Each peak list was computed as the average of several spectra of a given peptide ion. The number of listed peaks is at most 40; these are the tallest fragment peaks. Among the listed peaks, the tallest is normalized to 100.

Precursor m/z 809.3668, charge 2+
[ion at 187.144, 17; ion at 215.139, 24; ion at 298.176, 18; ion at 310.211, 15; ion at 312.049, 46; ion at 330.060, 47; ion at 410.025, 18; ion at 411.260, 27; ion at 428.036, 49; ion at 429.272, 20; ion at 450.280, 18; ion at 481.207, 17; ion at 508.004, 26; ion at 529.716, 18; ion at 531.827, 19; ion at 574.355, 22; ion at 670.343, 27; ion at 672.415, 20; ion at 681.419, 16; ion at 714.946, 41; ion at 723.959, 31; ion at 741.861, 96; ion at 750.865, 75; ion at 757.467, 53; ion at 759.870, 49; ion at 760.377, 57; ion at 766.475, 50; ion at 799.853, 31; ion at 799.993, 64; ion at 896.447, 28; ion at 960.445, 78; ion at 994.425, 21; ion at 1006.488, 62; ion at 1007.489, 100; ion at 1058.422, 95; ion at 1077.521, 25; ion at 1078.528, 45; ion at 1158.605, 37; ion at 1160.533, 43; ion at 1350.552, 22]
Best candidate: LTLTMPETM[Oxidation]S[Phospho]IER
Match confidence: 50%
Not ruled out: LTLTMPET[Phospho]M[Oxidation]SIER, probability 40%
Protein match: Cysteine synthase A (cysK, P0ABK5) | Species: Escherichia coli
Marked peaks for the first candidate:
ion	m/z
y8	1058.422
y8(2+)	529.716
b2	215.139
b4	429.272
y8-H3PO4	960.445
y8-CH4SO	994.425
b3-H2O	310.211
b4-H2O	411.260
a2	187.144
precursor-H3PO4(2+)	760.377

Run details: Organism(s): Escherichia coli. Dissociation method: HCD.